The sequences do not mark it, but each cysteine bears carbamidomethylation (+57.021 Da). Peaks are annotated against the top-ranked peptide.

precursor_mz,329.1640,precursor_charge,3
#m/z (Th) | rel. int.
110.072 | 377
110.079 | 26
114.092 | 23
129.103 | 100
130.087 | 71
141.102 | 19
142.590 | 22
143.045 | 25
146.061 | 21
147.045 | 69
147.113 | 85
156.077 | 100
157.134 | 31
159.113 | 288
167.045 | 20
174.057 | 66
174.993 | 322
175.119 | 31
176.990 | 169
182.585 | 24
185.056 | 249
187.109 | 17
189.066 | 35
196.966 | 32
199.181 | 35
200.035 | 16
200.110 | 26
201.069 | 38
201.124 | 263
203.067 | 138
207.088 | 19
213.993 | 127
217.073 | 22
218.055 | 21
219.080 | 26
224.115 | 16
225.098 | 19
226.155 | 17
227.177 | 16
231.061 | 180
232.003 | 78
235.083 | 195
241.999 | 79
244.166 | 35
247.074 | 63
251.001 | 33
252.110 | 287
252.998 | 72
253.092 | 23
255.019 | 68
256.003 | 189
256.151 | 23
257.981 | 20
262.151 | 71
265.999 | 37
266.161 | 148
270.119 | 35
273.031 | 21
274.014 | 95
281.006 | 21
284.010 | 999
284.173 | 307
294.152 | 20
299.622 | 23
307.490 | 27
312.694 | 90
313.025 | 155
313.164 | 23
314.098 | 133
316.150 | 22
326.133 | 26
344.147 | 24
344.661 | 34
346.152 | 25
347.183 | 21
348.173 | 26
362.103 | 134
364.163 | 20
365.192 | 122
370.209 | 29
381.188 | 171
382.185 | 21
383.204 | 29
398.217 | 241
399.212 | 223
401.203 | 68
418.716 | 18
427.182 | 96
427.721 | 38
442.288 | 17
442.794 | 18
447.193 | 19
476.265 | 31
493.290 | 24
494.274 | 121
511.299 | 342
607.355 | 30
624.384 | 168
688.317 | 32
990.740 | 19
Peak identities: imm H (110.07) | y1-18 (129.10) | y1-17 (130.09) | y2(2+) (142.59) | y1 (147.11) | a2 (219.08) | b2 (247.07) | y4(2+) (256.15) | y2-18 (266.16) | y2 (284.17) | y5(2+) (312.69) | internal N[Deamidated]DI (344.15) | b3 (362.10) | internal LNH (365.19) | y6(2+) (370.21) | y3-17 (381.19) | y3 (398.22) | y7-18(2+) (418.72) | y7(2+) (427.72) | y4-18 (493.29) | y4-17 (494.27) | y4 (511.30) | y5-17 (607.36) | y5 (624.38)
Match: MN[Deamidated]DILNHK
Estimated confidence: 99%
PTMs: deamidation on N2
Molecular formula: C41H68N12O14S
Calculated monoisotopic mass: 984.4699 Da
Precursor error: +0.3 ppm
Share of listed intensity explained: 32%
Cleavages seen: 7 of 7
Protein match: Bleomycin hydrolase (BLMH, Q13867)
Location: 177-184
Organism: Homo sapiens
Stretches of unproven order: none

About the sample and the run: The sample comes from Homo sapiens. enzyme=trypsin. Fragmentation was done with HCD.